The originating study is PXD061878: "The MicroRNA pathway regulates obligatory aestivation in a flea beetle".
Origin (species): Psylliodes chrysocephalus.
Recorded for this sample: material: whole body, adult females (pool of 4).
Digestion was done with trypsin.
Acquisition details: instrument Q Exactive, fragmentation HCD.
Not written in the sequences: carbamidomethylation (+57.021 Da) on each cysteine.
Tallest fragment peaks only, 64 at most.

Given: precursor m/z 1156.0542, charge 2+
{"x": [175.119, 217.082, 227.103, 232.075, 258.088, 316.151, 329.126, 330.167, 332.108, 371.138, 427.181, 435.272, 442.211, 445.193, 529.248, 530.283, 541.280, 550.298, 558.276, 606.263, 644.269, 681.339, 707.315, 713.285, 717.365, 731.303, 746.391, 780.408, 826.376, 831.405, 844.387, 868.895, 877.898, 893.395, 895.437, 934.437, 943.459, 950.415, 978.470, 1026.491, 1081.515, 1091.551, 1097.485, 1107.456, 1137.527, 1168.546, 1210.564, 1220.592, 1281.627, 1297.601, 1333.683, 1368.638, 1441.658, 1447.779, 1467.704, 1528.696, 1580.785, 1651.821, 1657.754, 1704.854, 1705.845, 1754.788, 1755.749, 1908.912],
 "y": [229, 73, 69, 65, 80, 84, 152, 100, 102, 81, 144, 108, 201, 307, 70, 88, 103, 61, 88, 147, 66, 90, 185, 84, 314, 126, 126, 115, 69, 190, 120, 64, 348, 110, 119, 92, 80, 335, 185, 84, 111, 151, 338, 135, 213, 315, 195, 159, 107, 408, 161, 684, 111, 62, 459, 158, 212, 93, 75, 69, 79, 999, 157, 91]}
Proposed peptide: LSDSPCALVASLFGWTGNMER
Assignment confidence: good
Mods: only the fixed ones
Formula: C100H155N27O32S2
Calculated mass: 2310.0773 Da
Precursor mass error: +7.2 ppm
Matched intensity: 42%
Backbone bonds with an ion: 14 of 20
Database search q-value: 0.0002
From protein: Heat shock protein 83 (PSYICH_LOCUS3744, A0A9P0CMD7)
Position in protein: 636-656
Neutral mass: 2310.094 Da
Residues the ladder does not order: L1-D3, P5-C6, G17-E20
Peak assignments: 175.119 [y1]; 316.151 [b3]; 329.126 [PCA internal]; 442.211 [PCAL internal]; 541.280 [PCALV internal]; 606.263 [y5]; 707.315 [y6]; 713.285 [b7-H2O]; 731.303 [b7]; 826.376 [b8-H2O]; 844.387 [b8]; 893.395 [y7]; 943.459 [b9]; 950.415 [y8]; 1097.485 [y9]; 1210.564 [y10]; 1297.601 [y11]; 1368.638 [y12]; 1467.704 [y13]; 1580.785 [y14]; 1651.821 [y15]; 1908.912 [y17]
Another precursor seems to contribute: LDSELPESCISWDVMDFLR/2 at m/z 1156.53, with 435.272 [y3]; 445.193 [b4]; 550.298 [y4]; 558.276 [b5]; 681.339 [y5]; 780.408 [y6]; 895.437 [y7]; 1081.515 [y8]; 1168.546 [y9]; 1281.627 [y10]; 1441.658 [y11]; 1528.696 [y12]; 1754.788 [y14]